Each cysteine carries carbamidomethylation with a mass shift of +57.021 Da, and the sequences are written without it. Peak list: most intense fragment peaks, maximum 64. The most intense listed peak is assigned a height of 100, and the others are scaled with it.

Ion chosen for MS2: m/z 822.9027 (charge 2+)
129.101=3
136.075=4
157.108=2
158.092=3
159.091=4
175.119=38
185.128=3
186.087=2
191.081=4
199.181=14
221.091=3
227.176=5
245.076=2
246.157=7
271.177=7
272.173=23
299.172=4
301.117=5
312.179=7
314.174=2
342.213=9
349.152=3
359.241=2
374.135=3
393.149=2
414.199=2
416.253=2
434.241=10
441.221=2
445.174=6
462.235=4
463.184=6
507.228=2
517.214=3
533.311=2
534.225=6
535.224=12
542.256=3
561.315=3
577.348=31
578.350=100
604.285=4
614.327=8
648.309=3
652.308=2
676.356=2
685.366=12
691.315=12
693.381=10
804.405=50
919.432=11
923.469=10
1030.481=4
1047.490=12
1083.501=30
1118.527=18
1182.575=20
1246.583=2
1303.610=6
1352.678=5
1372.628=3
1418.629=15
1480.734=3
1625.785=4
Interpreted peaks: 804.41 = y6 | 175.12 = y1 | 1118.53 = y9 | 1418.63 = y12 | 199.18 = a2 | 691.32 = y5 | 1047.49 = y8 | 919.43 = y7 | 312.18 = y2 | 1303.61 = y11 | 301.12 = DGQ internal | 227.18 = b2 | 136.08 = imm(Y) | 604.29 = y4 | 158.09 = y1-17 | 441.22 = y3 | 652.31 = y11^2 | 414.20 = IDGQ internal | 157.11 = y1-18 | 1246.58 = y10
Sequence: LIDGQAQDISYEHR
Estimated confidence: near certain
PTMs: none
Molecular formula: C70H109N21O25
Calculated monoisotopic mass: 1643.7903 Da
Precursor error: +0.3 ppm
Matched intensity: 36%
Cleavages seen: 12 of 13
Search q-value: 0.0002
Species: Streptomyces rimosus
Precursor neutral mass: 1643.791 Da

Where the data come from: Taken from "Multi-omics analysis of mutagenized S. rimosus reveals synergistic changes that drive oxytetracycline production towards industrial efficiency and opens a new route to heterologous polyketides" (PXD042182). The specimen is from Streptomyces rimosus subsp. rimosus. Recorded for this sample: material: cells. The peptides result from digestion with trypsin. Spectra were acquired on Q Exactive HF. Fragment m/z values are singly charged equivalents where a charge could be assigned, and as recorded otherwise.